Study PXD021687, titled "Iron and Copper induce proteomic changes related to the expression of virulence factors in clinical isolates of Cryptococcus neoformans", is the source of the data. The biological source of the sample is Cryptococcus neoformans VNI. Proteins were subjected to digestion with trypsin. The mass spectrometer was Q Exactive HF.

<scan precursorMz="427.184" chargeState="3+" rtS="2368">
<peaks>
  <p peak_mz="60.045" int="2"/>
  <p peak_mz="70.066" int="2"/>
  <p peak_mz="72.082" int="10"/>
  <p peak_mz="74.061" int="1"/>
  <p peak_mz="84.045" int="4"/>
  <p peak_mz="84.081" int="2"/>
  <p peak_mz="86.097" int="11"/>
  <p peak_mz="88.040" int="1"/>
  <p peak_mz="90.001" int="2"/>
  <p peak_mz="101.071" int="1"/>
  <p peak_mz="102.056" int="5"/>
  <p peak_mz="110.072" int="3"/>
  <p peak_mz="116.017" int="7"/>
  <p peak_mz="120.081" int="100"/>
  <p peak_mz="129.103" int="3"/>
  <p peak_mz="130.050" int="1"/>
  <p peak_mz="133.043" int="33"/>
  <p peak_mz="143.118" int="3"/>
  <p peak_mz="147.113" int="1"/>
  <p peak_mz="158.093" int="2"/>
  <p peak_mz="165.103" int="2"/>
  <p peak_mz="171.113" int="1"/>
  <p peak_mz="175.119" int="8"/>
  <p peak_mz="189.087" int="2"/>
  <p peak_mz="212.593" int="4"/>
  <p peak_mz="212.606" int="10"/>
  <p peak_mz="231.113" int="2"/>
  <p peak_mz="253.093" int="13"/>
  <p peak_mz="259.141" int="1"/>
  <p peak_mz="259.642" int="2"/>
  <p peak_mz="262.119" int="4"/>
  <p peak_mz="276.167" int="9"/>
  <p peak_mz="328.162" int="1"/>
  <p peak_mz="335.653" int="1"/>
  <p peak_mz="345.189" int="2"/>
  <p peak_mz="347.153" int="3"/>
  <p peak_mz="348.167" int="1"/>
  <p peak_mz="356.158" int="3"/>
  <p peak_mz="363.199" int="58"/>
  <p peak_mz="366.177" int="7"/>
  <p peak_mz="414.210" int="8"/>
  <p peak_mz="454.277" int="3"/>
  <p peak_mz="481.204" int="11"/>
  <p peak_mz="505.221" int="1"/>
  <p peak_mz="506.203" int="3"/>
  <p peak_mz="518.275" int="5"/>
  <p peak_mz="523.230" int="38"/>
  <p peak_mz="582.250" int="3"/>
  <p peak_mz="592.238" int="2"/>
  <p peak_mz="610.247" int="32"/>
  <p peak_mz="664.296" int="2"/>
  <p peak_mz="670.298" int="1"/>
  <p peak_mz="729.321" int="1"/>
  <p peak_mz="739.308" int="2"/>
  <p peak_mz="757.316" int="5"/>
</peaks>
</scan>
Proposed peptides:
#1 DHLDEFC(+57.02)STR, probability 0.99
Modified residues: carbamidomethylation on C7; Intensity explained: 82%; Backbone bonds with an ion: 8 of 9; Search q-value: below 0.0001; Protein match: UTP--glucose-1-phosphate uridylyltransferase (CNAG_02748, J9VMZ2); Organism: Cryptococcus neoformans; Neutral mass: 1278.530 Da; Stretches of unproven order: D1-H2
Assignments: imm F = 120.081; y3 = 363.199; y4 = 523.230; imm C(cam) = 133.043; b5 = 610.247; b2 = 253.093; b4 = 481.204; imm L/I = 86.097; y2 = 276.167; y1 = 175.119; b3 = 366.177; imm E = 102.056; b6 = 757.316; y4++ = 262.119; imm E-H2O = 84.045; a5 = 582.250; y4-NH3 = 506.203; imm H = 110.072; b5-H2O = 592.238; imm S = 60.045; int ST = 189.087; y3-H2O = 345.189; y1-NH3 = 158.093; b6-H2O = 739.308; y5 = 670.298; y4-H2O = 505.221; a6 = 729.321; y2-NH3 = 259.141; a1 = 88.040; imm T = 74.061; b3-H2O = 348.167; y5++ = 335.653